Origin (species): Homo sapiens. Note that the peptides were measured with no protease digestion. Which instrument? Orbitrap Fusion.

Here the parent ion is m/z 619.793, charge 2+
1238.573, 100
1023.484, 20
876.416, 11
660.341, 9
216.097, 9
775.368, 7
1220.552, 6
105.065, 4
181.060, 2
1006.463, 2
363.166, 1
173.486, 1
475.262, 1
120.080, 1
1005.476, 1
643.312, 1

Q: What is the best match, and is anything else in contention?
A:
1. SQFTDGQRNSV - almost certain

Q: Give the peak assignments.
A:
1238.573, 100 prec
1023.484, 20 y9
876.416, 11 y8
660.341, 9 y6
216.097, 9 b2
775.368, 7 y7
1220.552, 6 n/a
105.065, 4 n/a
181.060, 2 n/a
1006.463, 2 y9-NH3
363.166, 1 b3
173.486, 1 n/a
475.262, 1 y4
120.080, 1 F immonium
1005.476, 1 y9-H2O
643.312, 1 y6-NH3

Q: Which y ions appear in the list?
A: y4, y6, y7, y8 and y9.

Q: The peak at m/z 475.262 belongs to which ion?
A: m/z 475.262 is assigned as y4, that is, the last 4 residues (RNSV), charge 1+.

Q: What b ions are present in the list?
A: b2 and b3.